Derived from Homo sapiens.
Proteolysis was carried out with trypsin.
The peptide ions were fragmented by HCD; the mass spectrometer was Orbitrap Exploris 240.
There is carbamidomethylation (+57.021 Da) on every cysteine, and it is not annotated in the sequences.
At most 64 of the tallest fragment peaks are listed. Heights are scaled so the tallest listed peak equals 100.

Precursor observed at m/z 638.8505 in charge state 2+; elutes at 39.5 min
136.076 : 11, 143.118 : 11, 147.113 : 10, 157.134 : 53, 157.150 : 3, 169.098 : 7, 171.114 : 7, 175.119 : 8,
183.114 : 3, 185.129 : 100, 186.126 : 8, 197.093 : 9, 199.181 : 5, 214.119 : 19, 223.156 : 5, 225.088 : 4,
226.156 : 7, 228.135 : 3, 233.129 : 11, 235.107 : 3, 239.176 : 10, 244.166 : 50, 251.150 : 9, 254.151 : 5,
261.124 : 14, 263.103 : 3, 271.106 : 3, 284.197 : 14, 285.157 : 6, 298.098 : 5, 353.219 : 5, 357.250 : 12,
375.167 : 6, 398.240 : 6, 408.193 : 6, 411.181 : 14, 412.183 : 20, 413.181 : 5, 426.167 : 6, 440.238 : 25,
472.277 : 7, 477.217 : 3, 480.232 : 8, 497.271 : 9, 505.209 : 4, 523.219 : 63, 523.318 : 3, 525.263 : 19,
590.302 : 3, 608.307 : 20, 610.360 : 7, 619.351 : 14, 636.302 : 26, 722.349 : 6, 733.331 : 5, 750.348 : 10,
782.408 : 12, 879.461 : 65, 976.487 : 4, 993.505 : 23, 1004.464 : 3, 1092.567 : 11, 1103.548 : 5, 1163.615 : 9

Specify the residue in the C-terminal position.
That is lysine (K).

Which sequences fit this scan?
{"IAVNPYFDIPK": 0.99}

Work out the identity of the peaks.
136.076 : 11 [immonium Y], 143.118 : 11 [int. AV-CO], 147.113 : 10 [y_1], 157.134 : 53 [a_2], 157.150 : 3 [unknown], 169.098 : 7 [unknown], 171.114 : 7 [int. AV], 175.119 : 8 [unknown],
183.114 : 3 [unknown], 185.129 : 100 [b_2], 186.126 : 8 [unknown], 197.093 : 9 [unknown], 199.181 : 5 [unknown], 214.119 : 19 [int. VN], 223.156 : 5 [unknown], 225.088 : 4 [unknown],
226.156 : 7 [y_2-H2O], 228.135 : 3 [unknown], 233.129 : 11 [int. PY-CO], 235.107 : 3 [int. FD-CO], 239.176 : 10 [unknown], 244.166 : 50 [y_2], 251.150 : 9 [unknown], 254.151 : 5 [unknown],
261.124 : 14 [int. PY], 263.103 : 3 [int. FD], 271.106 : 3 [unknown], 284.197 : 14 [b_3], 285.157 : 6 [int. AVN], 298.098 : 5 [unknown], 353.219 : 5 [unknown], 357.250 : 12 [y_3],
375.167 : 6 [int. NPY], 398.240 : 6 [b_4], 408.193 : 6 [int. PYF], 411.181 : 14 [unknown], 412.183 : 20 [unknown], 413.181 : 5 [unknown], 426.167 : 6 [int. YFD], 440.238 : 25 [y_7++],
472.277 : 7 [y_4], 477.217 : 3 [unknown], 480.232 : 8 [unknown], 497.271 : 9 [unknown], 505.209 : 4 [unknown], 523.219 : 63 [int. PYFD], 523.318 : 3 [unknown], 525.263 : 19 [unknown],
590.302 : 3 [unknown], 608.307 : 20 [unknown], 610.360 : 7 [unknown], 619.351 : 14 [y_5], 636.302 : 26 [int. PYFDI], 722.349 : 6 [unknown], 733.331 : 5 [unknown], 750.348 : 10 [unknown],
782.408 : 12 [y_6], 879.461 : 65 [y_7], 976.487 : 4 [y_8-NH3], 993.505 : 23 [y_8], 1004.464 : 3 [unknown], 1092.567 : 11 [y_9], 1103.548 : 5 [unknown], 1163.615 : 9 [y_10]

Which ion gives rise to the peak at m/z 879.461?
m/z: 879.461 | Ion: y_7 | Description: the last 7 residues (PYFDIPK), charge 1+

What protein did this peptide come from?
Unconventional myosin-VI (MYO6, Q9UM54), residues 95 to 105.

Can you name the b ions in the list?
b2, b3 and b4.